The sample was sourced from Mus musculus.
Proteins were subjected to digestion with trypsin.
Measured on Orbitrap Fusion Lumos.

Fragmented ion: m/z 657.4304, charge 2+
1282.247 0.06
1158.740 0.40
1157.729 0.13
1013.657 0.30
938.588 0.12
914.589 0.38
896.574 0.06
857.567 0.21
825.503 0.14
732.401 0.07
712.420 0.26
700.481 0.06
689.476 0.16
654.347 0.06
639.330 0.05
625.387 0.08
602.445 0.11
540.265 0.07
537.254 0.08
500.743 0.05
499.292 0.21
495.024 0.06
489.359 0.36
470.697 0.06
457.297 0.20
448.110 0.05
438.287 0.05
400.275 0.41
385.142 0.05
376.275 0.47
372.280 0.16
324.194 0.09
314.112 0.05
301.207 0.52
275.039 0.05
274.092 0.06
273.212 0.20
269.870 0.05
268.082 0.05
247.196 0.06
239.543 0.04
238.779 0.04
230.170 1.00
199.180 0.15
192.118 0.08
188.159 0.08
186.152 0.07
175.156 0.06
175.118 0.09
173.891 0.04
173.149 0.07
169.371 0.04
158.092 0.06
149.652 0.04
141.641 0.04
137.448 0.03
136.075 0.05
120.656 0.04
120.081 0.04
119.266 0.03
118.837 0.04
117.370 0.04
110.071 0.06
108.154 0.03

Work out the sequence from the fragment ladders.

Precursor m/z = 657.4304, charge = 2+, neutral mass = 1312.846 Da.

y series from the C-terminal end, starting value H2O + H+ (19.018):
y1 376.275: +357.257 = K(+229.16)
y2 489.359: +113.084 = L/I
y3 602.445: +113.086 = L/I
y4 689.476: +87.031 = S
y6 857.567: +168.091 = possibly A + P
y7 914.589: +57.022 = G
y8 1013.657: +99.068 = V
Last y -> MH+ (whole peptide): 300.20 = A with the terminal +229.16

b ladder from the N-terminus, baseline proton = 1.007:
b1 301.207: +300.200 = A with the terminal +229.16
b2 400.275: +99.068 = V
b3 457.297: +57.022 = G
b5 625.387: +168.090 = possibly A + P
b6 712.420: +87.033 = S
b7 825.503: +113.083 = L/I
b8 938.588: +113.085 = L/I
Subtracting water and the last b ion from MH+: 357.25 = K(+229.16)

The steps fix (+229.16)-AVG{168.090}SLLK(+229.16), where a mass stands for residues that they leave open. Each L may be isoleucine.

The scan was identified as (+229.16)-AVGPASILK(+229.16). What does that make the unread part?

The gap of 168.090 is PA, calculated 168.090.
The peptide's calculated mass is 1312.848 Da.

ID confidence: high
What each peak is:
* 230.170 = intact tag
* 301.207 = b1
* 376.275 = y1
* 400.275 = b2
* 914.589 = y7
* 489.359 = y2
* 1013.657 = y8
* 712.420 = b6
* 857.567 = y6
* 457.297 = b3
* 273.212 = a1
* 372.280 = a2
* 689.476 = y4
* 825.503 = b7
* 938.588 = b8
* 602.445 = y3
* 625.387 = b5
* 896.574 = y7-H2O